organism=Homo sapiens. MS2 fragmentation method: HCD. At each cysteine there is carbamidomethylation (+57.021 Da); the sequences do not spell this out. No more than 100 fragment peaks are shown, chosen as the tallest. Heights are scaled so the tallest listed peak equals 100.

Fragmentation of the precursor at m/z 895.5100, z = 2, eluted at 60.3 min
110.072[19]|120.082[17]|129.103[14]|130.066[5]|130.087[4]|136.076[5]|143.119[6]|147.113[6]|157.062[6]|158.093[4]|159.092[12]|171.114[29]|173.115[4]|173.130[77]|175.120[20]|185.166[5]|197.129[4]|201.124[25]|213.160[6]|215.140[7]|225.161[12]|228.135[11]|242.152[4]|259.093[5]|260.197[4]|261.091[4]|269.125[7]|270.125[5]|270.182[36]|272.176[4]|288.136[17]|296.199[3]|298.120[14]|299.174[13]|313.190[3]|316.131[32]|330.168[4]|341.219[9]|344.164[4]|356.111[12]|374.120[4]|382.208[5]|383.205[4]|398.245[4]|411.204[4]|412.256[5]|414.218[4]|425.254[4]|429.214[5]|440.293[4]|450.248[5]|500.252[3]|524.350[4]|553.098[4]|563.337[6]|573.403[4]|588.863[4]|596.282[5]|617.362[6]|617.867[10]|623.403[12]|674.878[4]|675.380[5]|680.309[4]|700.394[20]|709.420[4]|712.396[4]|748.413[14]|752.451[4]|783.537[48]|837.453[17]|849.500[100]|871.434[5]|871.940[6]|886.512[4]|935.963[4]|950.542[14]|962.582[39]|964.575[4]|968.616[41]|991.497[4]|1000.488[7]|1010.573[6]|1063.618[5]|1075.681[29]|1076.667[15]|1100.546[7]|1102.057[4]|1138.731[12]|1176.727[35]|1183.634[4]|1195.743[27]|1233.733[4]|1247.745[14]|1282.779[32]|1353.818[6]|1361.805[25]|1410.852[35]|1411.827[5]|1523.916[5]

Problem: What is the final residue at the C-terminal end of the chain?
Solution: Arginine, symbol R.

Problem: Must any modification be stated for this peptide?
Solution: No modifications to list.

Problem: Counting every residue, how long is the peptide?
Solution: A total of 15 residues.

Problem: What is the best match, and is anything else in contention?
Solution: EWINATLLPEHIVVR
Estimated probability: 99%

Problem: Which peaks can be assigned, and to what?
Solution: y1 (175.120), y5 (623.403), y6 (752.451), y7 (849.500), y7^2 (425.254), y8 (962.582), y9 (1075.681), y10 (1176.727), y10^2 (588.863), y11 (1247.745), y12 (1361.805), b2 (316.131), b3 (429.214), y1-17 (158.093), b2-18 (298.120), b3-18 (411.204), b5-18 (596.282), a2 (288.136), p-18^2 (886.512), int. INA (299.174), int. WIN (414.218), imm(H) (110.072), imm(W) (159.092)

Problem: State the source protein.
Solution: Gamma-parvin (PARVG, Q9HBI0), residues 52 to 66.

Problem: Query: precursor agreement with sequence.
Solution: Theoretical m/z = 895.5016, thus error = +9.4 ppm.

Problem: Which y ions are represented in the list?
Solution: y1, y5, y6, y7, y8, y9, y10, y11 and y12.